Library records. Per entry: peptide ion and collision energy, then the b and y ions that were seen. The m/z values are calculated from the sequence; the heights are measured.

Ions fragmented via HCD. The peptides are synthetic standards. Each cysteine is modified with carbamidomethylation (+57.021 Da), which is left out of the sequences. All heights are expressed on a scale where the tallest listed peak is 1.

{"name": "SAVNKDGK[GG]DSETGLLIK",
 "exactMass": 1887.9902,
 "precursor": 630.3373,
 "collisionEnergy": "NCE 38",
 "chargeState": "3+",
 "x": [147.11,159.08,258.14,260.20,372.19,373.28,486.36,543.39,615.31,623.29,644.43,672.33,759.41,773.48,816.43,860.51,865.97,975.54,1029.50,1217.67,1245.57,1274.70,1389.72],
 "rel": [0.73,1.00,0.19,0.55,0.03,0.39,0.08,0.25,0.11,0.06,0.46,0.06,0.22,0.15,0.23,0.33,0.11,0.36,0.03,0.04,0.03,0.16,0.17],
 "annotation": ["y(1)","b(2)","b(3)","y(2)","b(4)","y(3)","y(4)","y(5)","b(6)","b(11) 2+","y(6)","b(7)","y(13) 2+","y(7)","y(14) 2+","y(8)","y(15) 2+","y(9)","b(9)","y(10)","b(11)","y(11)","y(12)"]}

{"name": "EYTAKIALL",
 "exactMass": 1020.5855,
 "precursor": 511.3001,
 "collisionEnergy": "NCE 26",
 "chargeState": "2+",
 "x": [132.10,245.19,293.11,316.22,365.25,394.16,429.31,445.75,446.78,557.40,593.29,628.44,706.38,729.49,777.41,890.50,892.55],
 "rel": [1.00,0.41,0.20,0.03,0.10,0.03,0.03,0.02,0.02,0.25,0.01,0.35,0.05,0.72,0.23,0.19,0.03],
 "annotation": ["y(1)","y(2)","b(2)","y(3)","y(7) 2+","b(3)","y(4)","b(8) 2+","y(8) 2+","y(5)","b(5)","y(6)","b(6)","y(7)","b(7)","b(8)","y(8)"]}

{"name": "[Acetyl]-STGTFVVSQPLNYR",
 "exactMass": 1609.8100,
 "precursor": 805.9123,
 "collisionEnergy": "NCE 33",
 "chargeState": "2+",
 "x": [175.12,288.12,338.18,389.17,452.23,536.24,635.30,662.36,734.37,790.42,877.45,976.52,1075.59,1222.66,1323.71],
 "rel": [0.22,0.17,0.13,0.34,0.11,0.24,0.24,0.90,0.03,0.30,1.00,0.96,0.51,0.22,0.04],
 "annotation": ["y(1)","b(3)","y(2)","b(4)","y(3)","b(5)","b(6)","y(5)","b(7)","y(6)","y(7)","y(8)","y(9)","y(10)","y(11)"]}

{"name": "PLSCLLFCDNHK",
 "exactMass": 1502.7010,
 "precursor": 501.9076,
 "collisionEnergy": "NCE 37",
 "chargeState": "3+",
 "x": [147.11,211.14,284.17,298.18,337.14,398.21,410.67,458.21,513.24,571.29,673.27,684.37,820.34,933.42,1046.51],
 "rel": [0.32,0.40,0.39,0.43,0.07,0.29,0.06,1.00,0.25,0.33,0.70,0.06,0.73,0.20,0.07],
 "annotation": ["y(1)","b(2)","y(2)","b(3)","y(5) 2+","y(3)","y(6) 2+","b(4)","y(4)","b(5)","y(5)","b(6)","y(6)","y(7)","y(8)"]}

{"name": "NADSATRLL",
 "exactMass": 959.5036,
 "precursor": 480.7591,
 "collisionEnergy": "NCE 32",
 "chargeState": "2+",
 "x": [132.10,186.09,245.19,301.11,388.15,401.29,502.33,573.37,660.40,716.33,775.43,846.47],
 "rel": [0.06,0.31,0.04,0.07,0.02,0.08,0.27,0.27,0.72,0.03,1.00,0.13],
 "annotation": ["y(1)","b(2)","y(2)","b(3)","b(4)","y(3)","y(4)","y(5)","y(6)","b(7)","y(7)","y(8)"]}

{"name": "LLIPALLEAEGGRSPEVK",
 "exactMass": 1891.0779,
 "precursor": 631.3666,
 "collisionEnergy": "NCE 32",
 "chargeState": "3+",
 "x": [147.11,227.18,246.18,340.26,415.23,472.28,508.35,515.27,559.31,579.79,636.33,692.88,728.39,772.43,776.92,829.45,833.46,890.00,958.50,1029.53,1158.57,1271.66,1384.74],
 "rel": [0.08,0.94,0.16,0.06,0.02,0.03,0.02,0.03,0.02,0.06,0.12,0.17,0.15,0.02,1.00,0.09,0.14,0.01,0.06,0.09,0.10,0.06,0.02],
 "annotation": ["y(1)","b(2)","y(2)","b(3)","y(8) 2+","y(4)","b(5)","y(10) 2+","y(5)","y(11) 2+","y(12) 2+","y(13) 2+","y(14) 2+","y(7)","y(15) 2+","y(8)","y(16) 2+","y(17) 2+","y(9)","y(10)","y(11)","y(12)","y(13)"]}

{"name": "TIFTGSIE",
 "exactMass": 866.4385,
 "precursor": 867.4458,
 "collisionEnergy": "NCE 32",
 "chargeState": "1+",
 "x": [148.06,215.14,261.14,362.21,405.20,463.26,506.25,607.31,653.31],
 "rel": [0.08,1.00,0.29,0.38,0.08,0.24,0.26,0.10,0.10],
 "annotation": ["y(1)","b(2)","y(2)","b(3)","y(4)","b(4)","y(5)","b(6)","y(6)"]}

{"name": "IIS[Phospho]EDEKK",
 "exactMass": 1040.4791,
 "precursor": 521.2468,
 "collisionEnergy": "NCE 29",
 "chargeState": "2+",
 "x": [147.11,227.18,275.21,394.17,404.25,519.28,648.32,815.32,928.40],
 "rel": [0.22,0.36,0.25,0.08,0.12,0.08,0.17,1.00,0.10],
 "annotation": ["y(1)","b(2)","y(2)","b(3)","y(3)","y(4)","y(5)","y(6)","y(7)"]}

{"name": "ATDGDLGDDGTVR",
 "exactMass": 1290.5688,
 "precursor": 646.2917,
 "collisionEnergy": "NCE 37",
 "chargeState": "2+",
 "x": [173.09,175.12,274.19,288.12,345.14,432.26,460.17,474.23,547.28,662.31,719.33,832.42,947.44,1004.46,1119.49],
 "rel": [0.26,0.22,0.04,0.02,0.04,0.62,0.06,0.02,0.40,0.16,1.00,0.57,0.15,0.35,0.36],
 "annotation": ["b(2)","y(1)","y(2)","b(3)","b(4)","y(4)","b(5)","y(9) 2+","y(5)","y(6)","y(7)","y(8)","y(9)","y(10)","y(11)"]}

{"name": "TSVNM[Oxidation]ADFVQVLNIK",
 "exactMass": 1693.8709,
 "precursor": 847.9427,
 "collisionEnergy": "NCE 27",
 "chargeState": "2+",
 "x": [147.11,189.09,260.20,374.24,402.20,487.32,549.23,586.39,620.27,647.35,704.37,714.45,735.30,753.90,813.52,882.37,960.59,981.43,1075.61,1109.49,1146.65,1208.56,1293.69,1407.73],
 "rel": [0.18,0.14,0.21,0.57,0.14,0.64,0.21,0.39,0.07,0.07,0.54,0.75,0.14,0.18,0.57,0.07,0.54,0.11,0.93,0.07,1.00,0.11,0.29,0.29],
 "annotation": ["y(1)","b(2)","y(2)","y(3)","b(4)","y(4)","b(5)","y(5)","b(6)","y(11) 2+","y(12) 2+","y(6)","b(7)","y(13) 2+","y(7)","b(8)","y(8)","b(9)","y(9)","b(10)","y(10)","b(11)","y(11)","y(12)"]}

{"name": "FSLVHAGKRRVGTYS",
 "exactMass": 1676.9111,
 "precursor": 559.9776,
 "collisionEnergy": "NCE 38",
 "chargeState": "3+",
 "x": [106.05,235.11,269.11,348.19,512.29,547.81,616.34,665.87,682.35,705.41,722.41,765.93],
 "rel": [0.05,0.16,0.02,0.02,0.05,0.21,0.74,0.74,0.03,0.03,0.70,1.00],
 "annotation": ["y(1)","b(2)","y(2)","b(3)","y(9) 2+","y(10) 2+","y(11) 2+","y(12) 2+","y(6)","b(13) 2+","y(13) 2+","y(14) 2+"]}

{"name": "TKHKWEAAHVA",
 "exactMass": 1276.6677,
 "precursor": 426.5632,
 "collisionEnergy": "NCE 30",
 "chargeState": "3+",
 "x": [189.12,230.15,248.16,326.18,341.20,367.21,397.22,405.72,441.24,456.24,468.26,476.75,524.77,545.28,588.82,597.30,783.38,952.50],
 "rel": [0.35,0.33,0.14,0.17,0.12,0.08,0.15,0.12,0.06,0.11,0.21,0.29,0.65,1.00,0.05,0.13,0.22,0.18],
 "annotation": ["y(2)","b(2)","b(4) 2+","y(3)","b(5) 2+","b(3)","y(4)","b(6) 2+","b(7) 2+","y(8) 2+","y(5)","b(8) 2+","y(9) 2+","b(9) 2+","y(10) 2+","y(6)","y(7)","b(8)"]}

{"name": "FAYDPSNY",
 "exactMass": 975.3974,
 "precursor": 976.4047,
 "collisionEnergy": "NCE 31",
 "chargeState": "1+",
 "x": [219.11,296.12,383.16,480.21,497.20,595.24],
 "rel": [0.30,0.34,0.14,1.00,0.20,0.15],
 "annotation": ["b(2)","y(2)","y(3)","y(4)","b(4)","y(5)"]}